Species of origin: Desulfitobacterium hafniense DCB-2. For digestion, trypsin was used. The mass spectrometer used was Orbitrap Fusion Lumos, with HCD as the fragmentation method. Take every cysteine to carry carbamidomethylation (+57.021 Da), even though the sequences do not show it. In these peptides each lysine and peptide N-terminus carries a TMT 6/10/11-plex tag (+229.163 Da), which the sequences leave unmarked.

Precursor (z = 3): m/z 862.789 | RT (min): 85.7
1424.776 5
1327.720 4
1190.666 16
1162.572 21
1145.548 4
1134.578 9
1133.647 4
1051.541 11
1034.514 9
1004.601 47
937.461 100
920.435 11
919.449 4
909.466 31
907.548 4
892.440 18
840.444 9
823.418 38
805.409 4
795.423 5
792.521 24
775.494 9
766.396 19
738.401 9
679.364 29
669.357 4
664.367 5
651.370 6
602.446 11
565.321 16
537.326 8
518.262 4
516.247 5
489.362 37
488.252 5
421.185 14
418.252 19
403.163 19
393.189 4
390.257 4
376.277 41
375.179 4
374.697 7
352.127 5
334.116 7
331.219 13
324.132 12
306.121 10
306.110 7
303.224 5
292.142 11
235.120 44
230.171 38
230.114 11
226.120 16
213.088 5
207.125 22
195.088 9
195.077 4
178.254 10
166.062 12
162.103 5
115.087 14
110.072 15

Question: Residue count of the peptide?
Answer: Length: 19 residues.

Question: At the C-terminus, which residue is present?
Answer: Lysine [K].

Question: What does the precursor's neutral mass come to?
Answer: Multiplying (m/z − 1.00728) by 3 gives a neutral mass of 2585.345 Da.

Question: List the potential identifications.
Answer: TSFNSGNPQPHGEPDW[Trp->Kynurenin]IIK
Chance of being right: 0.90
Not ruled out: none

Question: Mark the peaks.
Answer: 376.277 (y1), 489.362 (y2), 602.446 (y3), 792.521 (y4), 907.548 (y5), 1004.601 (y6), 1133.647 (y7), 1190.666 (y8), 1327.720 (y9), 664.367 (y9^2), 1424.776 (y10), 331.219 (b1), 418.252 (b2), 565.321 (b3), 679.364 (b4), 766.396 (b5), 823.418 (b6), 937.461 (b7), 1034.514 (b8), 1162.572 (b9), 775.494 (y4-NH3), 805.409 (b6-H2O), 919.449 (b7-H2O), 920.435 (b7-NH3), 1145.548 (b9-NH3), 303.224 (a1), 390.257 (a2), 537.326 (a3), 651.370 (a4), 738.401 (a5), 795.423 (a6), 909.466 (a7), 1134.578 (a9), 195.088 (internal HG), 207.125 (internal PH-CO), 213.088 (internal PD), 226.120 (internal PQ), 235.120 (internal PH), 292.142 (internal PHG), 306.110 (internal DW[Trp->Kynurenin]), 306.121 (internal HGE-H2O), 324.132 (internal HGE), 403.163 (internal PDW[Trp->Kynurenin]), 421.185 (internal PHGE), 516.247 (internal PDW[Trp->Kynurenin]I), 110.072 (immonium H), 230.171 (cleaved tag)

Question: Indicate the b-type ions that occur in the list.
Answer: b1, b2, b3, b4, b5, b6, b7, b8 and b9.

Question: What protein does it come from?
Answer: Oligoendopeptidase, M3 family (Dhaf_2943, B8FYP3), residues 271 to 289.

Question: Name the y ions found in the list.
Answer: y1, y2, y3, y4, y5, y6, y7, y8, y9 and y10.

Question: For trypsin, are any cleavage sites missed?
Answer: Missed sites: 0.